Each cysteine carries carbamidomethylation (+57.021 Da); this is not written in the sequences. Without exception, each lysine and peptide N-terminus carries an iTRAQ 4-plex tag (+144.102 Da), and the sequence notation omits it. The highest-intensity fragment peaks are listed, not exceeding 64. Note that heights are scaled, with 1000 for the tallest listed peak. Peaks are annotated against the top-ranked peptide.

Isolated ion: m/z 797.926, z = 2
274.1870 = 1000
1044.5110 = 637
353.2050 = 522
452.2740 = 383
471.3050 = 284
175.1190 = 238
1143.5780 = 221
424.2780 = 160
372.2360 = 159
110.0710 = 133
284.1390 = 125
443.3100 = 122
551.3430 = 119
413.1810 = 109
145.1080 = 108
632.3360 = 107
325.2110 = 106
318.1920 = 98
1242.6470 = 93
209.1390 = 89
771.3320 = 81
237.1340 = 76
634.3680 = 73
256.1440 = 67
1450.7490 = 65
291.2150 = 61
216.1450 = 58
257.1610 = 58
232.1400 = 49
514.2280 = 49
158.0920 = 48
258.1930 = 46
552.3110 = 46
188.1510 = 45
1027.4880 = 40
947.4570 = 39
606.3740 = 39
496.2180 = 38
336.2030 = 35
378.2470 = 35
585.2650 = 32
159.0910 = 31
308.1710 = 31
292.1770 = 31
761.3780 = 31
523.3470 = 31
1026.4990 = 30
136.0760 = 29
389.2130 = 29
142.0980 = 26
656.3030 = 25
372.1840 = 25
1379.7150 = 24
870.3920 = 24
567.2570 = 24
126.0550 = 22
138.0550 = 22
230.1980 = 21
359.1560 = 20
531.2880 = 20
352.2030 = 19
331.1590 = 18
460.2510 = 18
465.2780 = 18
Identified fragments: {"274.1870": "y2", "1044.5110": "y9", "353.2050": "b2", "452.2740": "b3", "175.1190": "y1", "1143.5780": "y10", "424.2780": "a3", "110.0710": "immonium H", "284.1390": "internal-PW", "551.3430": "b4", "413.1810": "internal-PWE", "145.1080": "cleaved tag", "632.3360": "y6", "325.2110": "a2", "1242.6470": "y11", "209.1390": "internal-HV-CO", "237.1340": "internal-HV", "256.1440": "internal-PW-CO", "216.1450": "b1", "257.1610": "y2-NH3", "514.2280": "internal-PWET", "158.0920": "y1-NH3", "188.1510": "a1", "1027.4880": "y9-NH3", "947.4570": "y8", "336.2030": "internal-HVV", "585.2650": "internal-PWETA", "159.0910": "immonium W", "761.3780": "y7", "523.3470": "a4", "1026.4990": "y9-H2O", "389.2130": "y3", "656.3030": "internal-PWETAA", "372.1840": "y3-NH3", "1379.7150": "y12", "359.1560": "internal-TAAD", "531.2880": "y5", "460.2510": "y4"}
Likeliest peptide: AHVVPWETAADVR
Probability: 0.99
Close rivals: nothing close
Chemical formula: C69[13C]3H111N20[15N]O20 | Theoretical neutral mass: 1593.8385 Da | Share of listed intensity explained: 77% | Neutral mass: 1593.837 Da

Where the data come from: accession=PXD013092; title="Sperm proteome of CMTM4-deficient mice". Sample species: Mus musculus. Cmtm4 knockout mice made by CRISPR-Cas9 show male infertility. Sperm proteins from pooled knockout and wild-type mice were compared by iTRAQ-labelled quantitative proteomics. Sample conditions: material: sperm; itraq mix: Cmtm4 knockout and wild type. The protease used was trypsin. Spectrometer: Q Exactive.